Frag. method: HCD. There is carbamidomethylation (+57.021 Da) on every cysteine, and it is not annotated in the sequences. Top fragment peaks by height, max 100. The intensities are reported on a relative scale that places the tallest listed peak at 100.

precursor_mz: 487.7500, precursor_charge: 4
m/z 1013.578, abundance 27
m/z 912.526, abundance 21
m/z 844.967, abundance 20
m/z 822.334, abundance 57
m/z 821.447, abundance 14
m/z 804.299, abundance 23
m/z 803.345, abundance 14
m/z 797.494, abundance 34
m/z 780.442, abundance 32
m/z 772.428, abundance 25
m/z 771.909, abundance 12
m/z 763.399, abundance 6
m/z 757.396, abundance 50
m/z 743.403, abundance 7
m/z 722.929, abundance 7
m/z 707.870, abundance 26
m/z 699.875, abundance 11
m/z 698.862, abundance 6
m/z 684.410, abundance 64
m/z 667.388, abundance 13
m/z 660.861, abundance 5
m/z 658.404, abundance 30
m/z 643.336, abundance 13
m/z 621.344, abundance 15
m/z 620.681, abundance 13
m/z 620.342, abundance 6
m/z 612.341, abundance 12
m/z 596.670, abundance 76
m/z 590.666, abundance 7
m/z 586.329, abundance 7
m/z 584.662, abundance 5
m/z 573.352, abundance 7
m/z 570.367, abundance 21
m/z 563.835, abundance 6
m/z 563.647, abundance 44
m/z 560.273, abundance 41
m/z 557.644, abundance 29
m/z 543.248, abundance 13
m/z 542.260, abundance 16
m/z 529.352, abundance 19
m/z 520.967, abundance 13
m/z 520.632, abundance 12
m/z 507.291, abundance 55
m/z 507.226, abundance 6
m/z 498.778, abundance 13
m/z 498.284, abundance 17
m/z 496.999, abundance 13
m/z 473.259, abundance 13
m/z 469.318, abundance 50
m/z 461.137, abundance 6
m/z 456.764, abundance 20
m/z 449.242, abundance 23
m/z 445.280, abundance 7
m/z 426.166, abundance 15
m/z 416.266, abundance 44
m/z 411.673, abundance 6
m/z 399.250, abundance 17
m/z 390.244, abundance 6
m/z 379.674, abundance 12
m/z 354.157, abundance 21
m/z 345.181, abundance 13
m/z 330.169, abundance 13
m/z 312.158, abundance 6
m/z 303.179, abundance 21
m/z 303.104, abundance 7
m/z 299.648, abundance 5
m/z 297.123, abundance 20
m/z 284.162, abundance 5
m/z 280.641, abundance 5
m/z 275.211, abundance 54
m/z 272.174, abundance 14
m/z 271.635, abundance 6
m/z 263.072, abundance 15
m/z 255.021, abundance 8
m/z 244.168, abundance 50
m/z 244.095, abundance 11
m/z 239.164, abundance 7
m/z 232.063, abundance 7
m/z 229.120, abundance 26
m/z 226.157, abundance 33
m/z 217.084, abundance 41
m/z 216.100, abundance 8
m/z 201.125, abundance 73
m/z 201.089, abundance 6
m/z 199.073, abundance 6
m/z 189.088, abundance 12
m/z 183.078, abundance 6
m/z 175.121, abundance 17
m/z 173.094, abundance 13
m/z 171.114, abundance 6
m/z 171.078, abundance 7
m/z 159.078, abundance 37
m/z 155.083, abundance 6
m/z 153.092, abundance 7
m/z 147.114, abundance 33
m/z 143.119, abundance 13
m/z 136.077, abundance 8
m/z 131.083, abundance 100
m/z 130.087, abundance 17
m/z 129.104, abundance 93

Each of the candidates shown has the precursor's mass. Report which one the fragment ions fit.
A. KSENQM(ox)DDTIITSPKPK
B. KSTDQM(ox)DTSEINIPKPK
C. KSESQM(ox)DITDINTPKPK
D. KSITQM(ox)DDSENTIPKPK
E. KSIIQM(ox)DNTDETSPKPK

Answer: C, KSESQM(ox)DITDINTPKPK. Ion matches (b and y): 5 for A, 10 for B, 20 for C, 7 for D and 4 for E.

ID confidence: 99%
Ions assigned: y1-H2O 129.104 | y1-NH3 130.087 | y1 147.114 | b3++ 173.094 | y2-H2O 226.157 | y2 244.168 | b5-H2O++ 271.635 | b5++ 280.641 | DIT-H2O internal 312.158 | DIT internal 330.169 | b3 345.181 | b6++ 354.157 | y7-H2O++ 390.244 | y7++ 399.250 | b7++ 411.673 | y8++ 456.764 | y4 469.318 | y9-H2O++ 498.284 | y9-NH3++ 498.778 | y9++ 507.291 | b5-H2O 542.260 | b5-NH3 543.248 | b5 560.273 | y10++ 563.835 | y5 570.367 | y11-H2O++ 612.341 | y11++ 621.344 | y6-NH3 667.388 | y6 684.410 | y7 797.494 | b7 822.334 | y8 912.526 | y9 1013.578